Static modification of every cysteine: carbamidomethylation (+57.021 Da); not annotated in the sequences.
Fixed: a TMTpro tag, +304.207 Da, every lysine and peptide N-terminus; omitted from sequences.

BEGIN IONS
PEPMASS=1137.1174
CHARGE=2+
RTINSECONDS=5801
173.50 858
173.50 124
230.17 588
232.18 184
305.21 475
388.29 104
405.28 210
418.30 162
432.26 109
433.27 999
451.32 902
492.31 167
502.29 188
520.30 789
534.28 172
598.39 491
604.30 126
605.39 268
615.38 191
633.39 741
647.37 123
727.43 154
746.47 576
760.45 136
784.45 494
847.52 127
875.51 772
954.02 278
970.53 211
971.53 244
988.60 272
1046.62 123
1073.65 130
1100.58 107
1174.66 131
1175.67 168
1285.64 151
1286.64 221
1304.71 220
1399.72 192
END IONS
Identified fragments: y1 +K (451.32) | y2 +F (598.39) | y3 +E (727.43) | y4 +G (784.45) | y5 +W (970.53) | y8 +GEE (1285.64) | b1 +Q (433.27) | b2 +S (520.30) | b3 +I (633.39) | b4 +L (746.47) | b5 +E (875.51) | b6 +L (988.60) | b8 +GE (1174.66) | b2-H2O (502.29) | b3-H2O (615.38) | a1 (405.28) | a2 (492.31) | a3 (605.39) | a5 (847.52) | intact tag (305.21) | y5+i (971.53) | b8+i (1175.67) | y8+i (1286.64)
Plausible peptides:
- QSILELGEEWGEFK - 0.99
PTMs: only the fixed ones
Monoisotopic mass: 2272.2236 Da
Precursor mass error: -1.5 ppm
Matched intensity: 71%
Bonds covered: 12 of 13
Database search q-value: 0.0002
Neutral mass: 2272.220 Da

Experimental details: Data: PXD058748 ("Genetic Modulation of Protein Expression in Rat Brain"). Sampled organism(s): Rattus norvegicus. The sample: material: whole brain. Protein cleavage by trypsin. Instrument and fragmentation method: Orbitrap Fusion, HCD.